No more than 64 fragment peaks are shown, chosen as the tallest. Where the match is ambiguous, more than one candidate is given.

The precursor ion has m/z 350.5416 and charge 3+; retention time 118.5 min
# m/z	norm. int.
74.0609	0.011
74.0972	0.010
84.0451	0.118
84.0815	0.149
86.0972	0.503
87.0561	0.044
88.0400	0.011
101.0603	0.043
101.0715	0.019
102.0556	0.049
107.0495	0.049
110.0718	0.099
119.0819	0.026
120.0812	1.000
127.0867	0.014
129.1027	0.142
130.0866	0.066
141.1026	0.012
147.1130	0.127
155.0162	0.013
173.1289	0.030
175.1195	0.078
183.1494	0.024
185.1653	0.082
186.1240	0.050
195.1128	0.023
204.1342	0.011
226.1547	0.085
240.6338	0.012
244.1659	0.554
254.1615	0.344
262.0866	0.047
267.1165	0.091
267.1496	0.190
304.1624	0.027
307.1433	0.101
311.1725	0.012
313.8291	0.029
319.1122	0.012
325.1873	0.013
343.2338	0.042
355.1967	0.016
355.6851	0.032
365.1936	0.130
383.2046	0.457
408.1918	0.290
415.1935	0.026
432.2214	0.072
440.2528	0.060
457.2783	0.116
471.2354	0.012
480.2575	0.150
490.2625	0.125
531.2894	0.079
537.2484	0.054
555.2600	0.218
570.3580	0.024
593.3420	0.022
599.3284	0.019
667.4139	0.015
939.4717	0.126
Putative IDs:
#1 RPEPLNVPK, secure, 99%
Mods: none; Elemental formula: C47H80N14O13; Monoisotopic mass: 1048.6029 Da; Bond coverage: 7 of 8; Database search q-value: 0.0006; Source protein: Proline--tRNA ligase (proS, P56124); Residues: 241-249; Order taken from the database: R1-P2
Identified fragments: 147.1130 [y1], 74.0609 [y1^2+], 244.1659 [y2], 343.2338 [y3], 457.2783 [y4], 570.3580 [y5], 667.4139 [y6], 254.1615 [b2], 383.2046 [b3], 480.2575 [b4], 240.6338 [b4^2+], 593.3420 [b5], 129.1027 [y1-H2O], 130.0866 [y1-NH3], 226.1547 [y2-H2O], 440.2528 [y4-NH3], 365.1936 [b3-H2O], 311.1725 [int. NVP], 325.1873 [int. PLN], 84.0451 [E-H2O immonium], 84.0815 [K-NH3 immonium], 86.0972 [L/I immonium], 87.0561 [N immonium], 102.0556 [E immonium]

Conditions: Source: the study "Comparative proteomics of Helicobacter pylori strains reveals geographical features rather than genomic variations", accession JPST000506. Conditions of this sample: organism: Helicobacter pylori. The proteins had been digested by trypsin.